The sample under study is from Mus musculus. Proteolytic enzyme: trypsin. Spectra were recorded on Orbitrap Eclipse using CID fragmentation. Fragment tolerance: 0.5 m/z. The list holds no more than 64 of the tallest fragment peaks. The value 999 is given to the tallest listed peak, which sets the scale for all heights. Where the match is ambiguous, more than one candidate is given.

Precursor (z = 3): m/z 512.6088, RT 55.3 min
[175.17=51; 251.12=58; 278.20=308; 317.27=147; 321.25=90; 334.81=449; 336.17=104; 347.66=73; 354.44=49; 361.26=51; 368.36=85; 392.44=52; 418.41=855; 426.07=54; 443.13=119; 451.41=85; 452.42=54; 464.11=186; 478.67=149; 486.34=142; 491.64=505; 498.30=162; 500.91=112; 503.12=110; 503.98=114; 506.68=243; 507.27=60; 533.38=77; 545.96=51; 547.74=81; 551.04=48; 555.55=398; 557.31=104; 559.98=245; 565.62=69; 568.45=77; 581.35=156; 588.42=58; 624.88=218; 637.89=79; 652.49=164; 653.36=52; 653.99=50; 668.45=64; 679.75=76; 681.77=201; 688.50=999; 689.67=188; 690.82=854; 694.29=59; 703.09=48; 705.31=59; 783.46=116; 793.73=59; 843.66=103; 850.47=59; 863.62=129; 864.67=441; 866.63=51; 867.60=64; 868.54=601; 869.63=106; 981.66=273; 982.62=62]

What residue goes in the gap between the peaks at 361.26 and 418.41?
A difference of 57.15 is observed; it matches glycine (G), residue mass 57.02.

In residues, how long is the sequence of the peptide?
Length: 11 residues.

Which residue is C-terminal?
R, that is, arginine.

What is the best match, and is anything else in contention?
1. [+304.2071]-FEATDLHGVSR: 0.99

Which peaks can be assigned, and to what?
175.17 is y1+ | 278.20 is y5++ | 334.81 is y6++ | 361.26 is y3+ | 392.44 is y7++ | 418.41 is y4+ | 443.13 is y8++ | 478.67 is y9++ | 491.64 is b6++ | 506.68 is precursor-H2O+++ | 555.55 is y5+ | 559.98 is b7++ | 581.35 is b2+ | 588.42 is b8++ | 637.89 is b9++ | 652.49 is b3+ | 653.36 is b3+ iso1 | 668.45 is y6+ | 681.77 is b10++ | 783.46 is y7+ | 868.54 is b5+ | 869.63 is b5+ iso1 | 981.66 is b6+ | 982.62 is b6+ iso1